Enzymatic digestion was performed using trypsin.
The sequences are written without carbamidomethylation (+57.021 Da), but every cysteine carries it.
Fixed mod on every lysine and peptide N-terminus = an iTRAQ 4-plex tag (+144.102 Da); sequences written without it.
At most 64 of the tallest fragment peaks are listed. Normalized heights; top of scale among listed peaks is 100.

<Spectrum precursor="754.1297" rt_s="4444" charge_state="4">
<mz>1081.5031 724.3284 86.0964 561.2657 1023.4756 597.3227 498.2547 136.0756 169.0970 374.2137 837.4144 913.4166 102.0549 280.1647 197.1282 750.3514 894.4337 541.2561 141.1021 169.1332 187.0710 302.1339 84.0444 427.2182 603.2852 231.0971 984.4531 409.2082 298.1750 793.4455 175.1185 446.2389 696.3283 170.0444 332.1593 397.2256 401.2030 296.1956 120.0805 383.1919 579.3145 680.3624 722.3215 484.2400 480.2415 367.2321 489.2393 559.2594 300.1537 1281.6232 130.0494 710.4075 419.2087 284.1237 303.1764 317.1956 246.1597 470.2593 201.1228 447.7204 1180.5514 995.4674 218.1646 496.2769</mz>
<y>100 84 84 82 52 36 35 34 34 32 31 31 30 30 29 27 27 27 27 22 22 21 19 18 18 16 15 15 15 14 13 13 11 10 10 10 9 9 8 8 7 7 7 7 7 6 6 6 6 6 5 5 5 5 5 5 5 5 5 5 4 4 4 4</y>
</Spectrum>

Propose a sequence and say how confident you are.
TAEDYLGEPVTEAVITVPAYFNDAQR
Reliability: 99%

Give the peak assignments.
175.1185 y(1), 303.1764 y(2), 374.2137 y(3), 489.2393 y(4), 603.2852 y(5), 750.3514 y(6), 913.4166 y(7), 984.4531 y(8), 1081.5031 y(9), 541.2561 y(9) 2+, 1281.6232 y(11), 246.1597 b(1), 317.1956 b(2), 446.2389 b(3), 561.2657 b(4), 724.3284 b(5), 837.4144 b(6), 894.4337 b(7), 1023.4756 b(8), 218.1646 a(1), 696.3283 a(5), 141.1021 internal PA-CO, 169.0970 internal PA, 169.1332 internal PV-CO, 187.0710 internal GE, 197.1282 internal PV, 201.1228 internal VT, 231.0971 internal TE, 280.1647 internal PVT-H2O, 284.1237 internal GEP, 298.1750 internal PVT, 300.1537 internal LGE, 302.1339 internal TEA, 332.1593 internal PAY, 383.1919 internal GEPV, 401.2030 internal VTEA, 427.2182 internal EPVT, 498.2547 internal PVTEA, 597.3227 internal PVTEAV, 84.0444 immonium E-H2O, 86.0964 immonium L/I, 102.0549 immonium E, 120.0805 immonium F, 136.0756 immonium Y

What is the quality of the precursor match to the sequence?
Theory gives m/z 754.1282; the error is then +1.9 ppm.

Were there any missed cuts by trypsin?
None present.

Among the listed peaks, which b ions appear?
b1, b2, b3, b4, b5, b6, b7 and b8.

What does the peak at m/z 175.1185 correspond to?
The peak at m/z 175.1185 is y(1): the last residue (R), charge 1+.